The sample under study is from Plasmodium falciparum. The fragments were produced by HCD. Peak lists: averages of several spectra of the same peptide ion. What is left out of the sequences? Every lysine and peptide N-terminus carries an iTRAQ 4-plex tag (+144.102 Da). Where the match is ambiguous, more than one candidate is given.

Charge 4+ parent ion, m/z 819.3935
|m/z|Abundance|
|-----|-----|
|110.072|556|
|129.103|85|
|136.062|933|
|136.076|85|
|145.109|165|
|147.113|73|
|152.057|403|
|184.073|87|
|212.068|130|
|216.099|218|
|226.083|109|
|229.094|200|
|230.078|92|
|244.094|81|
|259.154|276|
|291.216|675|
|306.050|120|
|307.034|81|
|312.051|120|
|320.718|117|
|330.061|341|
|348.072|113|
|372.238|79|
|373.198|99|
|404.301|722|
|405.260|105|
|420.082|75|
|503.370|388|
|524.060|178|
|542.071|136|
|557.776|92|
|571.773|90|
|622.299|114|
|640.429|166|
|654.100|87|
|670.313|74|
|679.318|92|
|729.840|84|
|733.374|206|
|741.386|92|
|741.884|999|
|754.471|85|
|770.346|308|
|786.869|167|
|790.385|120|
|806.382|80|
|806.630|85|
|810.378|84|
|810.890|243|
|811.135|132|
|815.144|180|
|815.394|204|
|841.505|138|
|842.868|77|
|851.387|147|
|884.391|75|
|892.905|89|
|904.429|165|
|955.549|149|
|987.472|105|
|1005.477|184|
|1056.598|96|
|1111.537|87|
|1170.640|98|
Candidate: NNTTTNNTHTNTNETSSQNTNSNHVLK
Match probability: 0.99
Could also be: nothing close
Chemical formula: C124[13C]6H212N44[15N]2O53
Calculated mass: 3273.5450 Da
Cleavages seen: 20 of 26
Order taken from the database: T3-N6, T15-Q18
Annotation: 404.301 is y2, 291.216 is y1, 110.072 is imm(H), 503.370 is y3, 259.154 is b1, 216.099 is internal-NT, 815.394 is prec-NH3++++ 13C, 229.094 is internal-NN, 1005.477 is b8, 815.144 is prec-NH3++++, 786.869 is b13++, 640.429 is y4, 904.429 is b7, 145.109 is whole tag, 955.549 is y7, 851.387 is b14++, 841.505 is y6, 790.385 is b6, 320.718 is y4++, 622.299 is b10++, 226.083 is internal-NE-H2O, 987.472 is b8-H2O, 373.198 is b2, 1170.640 is y9, 1056.598 is y8, 679.318 is b11++, 571.773 is b9++, 892.905 is b15-H2O++, 754.471 is y5, 729.840 is b12++, 244.094 is internal-NE, 842.868 is b14-NH3++, 670.313 is b11-H2O++